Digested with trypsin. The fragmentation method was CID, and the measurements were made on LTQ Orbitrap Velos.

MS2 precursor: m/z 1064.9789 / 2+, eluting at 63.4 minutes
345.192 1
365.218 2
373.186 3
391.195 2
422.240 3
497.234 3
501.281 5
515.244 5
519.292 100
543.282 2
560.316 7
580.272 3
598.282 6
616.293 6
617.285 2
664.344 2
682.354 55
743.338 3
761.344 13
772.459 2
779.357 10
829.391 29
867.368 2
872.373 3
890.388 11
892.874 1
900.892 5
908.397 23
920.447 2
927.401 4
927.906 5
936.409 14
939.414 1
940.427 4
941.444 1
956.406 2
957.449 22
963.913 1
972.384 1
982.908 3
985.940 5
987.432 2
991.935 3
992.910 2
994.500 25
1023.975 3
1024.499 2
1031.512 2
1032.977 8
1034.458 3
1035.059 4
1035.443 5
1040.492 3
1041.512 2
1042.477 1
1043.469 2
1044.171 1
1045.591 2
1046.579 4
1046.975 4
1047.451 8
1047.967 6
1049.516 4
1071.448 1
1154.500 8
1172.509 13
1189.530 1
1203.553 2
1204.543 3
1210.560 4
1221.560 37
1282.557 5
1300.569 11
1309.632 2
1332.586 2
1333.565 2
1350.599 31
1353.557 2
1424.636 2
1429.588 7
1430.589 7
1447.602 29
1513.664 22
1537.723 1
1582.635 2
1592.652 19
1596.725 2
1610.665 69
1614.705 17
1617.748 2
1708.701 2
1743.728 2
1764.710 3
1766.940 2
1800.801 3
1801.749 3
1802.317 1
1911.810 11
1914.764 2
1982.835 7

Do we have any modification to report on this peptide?
Yes, oxidation on M13.

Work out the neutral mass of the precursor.
From (m/z − 1.00728) × 2 we get 2127.943 Da.

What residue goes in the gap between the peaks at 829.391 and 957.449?
Gap of 128.058 observed, consistent with residue mass 128.059 for glutamine (Q).

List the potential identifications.
SAVAGETYEYTQM[Oxidation]YPGFAK
Chance of being right: 99%

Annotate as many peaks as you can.
365.218 [y3] | 422.240 [y4] | 519.292 [y5] | 682.354 [y6] | 829.391 [y7] | 957.449 [y8] | 1221.560 [y10] | 1350.599 [y11] | 1513.664 [y12] | 1614.705 [y13] | 872.373 [y14 2+] | 900.892 [y15 2+] | 936.409 [y16 2+] | 985.940 [y17 2+] | 515.244 [b6] | 616.293 [b7] | 779.357 [b8] | 908.397 [b9] | 1172.509 [b11] | 1300.569 [b12] | 1447.602 [b13] | 1610.665 [b14] | 1911.810 [b17] | 1982.835 [b18] | 940.427 [y8-NH3] | 994.500 [y9-CH4SO] | 1040.492 [y9-H2O] | 1203.553 [y10-H2O] | 1204.543 [y10-NH3] | 1332.586 [y11-H2O] | 1333.565 [y11-NH3] | 927.401 [y16-H2O 2+] | 497.234 [b6-H2O] | 598.282 [b7-H2O] | 761.344 [b8-H2O] | 890.388 [b9-H2O] | 1154.500 [b11-H2O] | 1282.557 [b12-H2O] | 1429.588 [b13-H2O] | 1592.652 [b14-H2O] | 1032.977 [precursor-CH4SO 2+] | 373.186 [PGFA internal] | 927.906 [y16-H2O 2+ isotope] | 1430.589 [b13-H2O isotope]

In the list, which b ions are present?
b6, b7, b8, b9, b11, b12, b13, b14, b17 and b18.

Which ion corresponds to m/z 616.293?
m/z 616.293 is due to b7, that is, the first 7 residues (SAVAGET), charge 1+.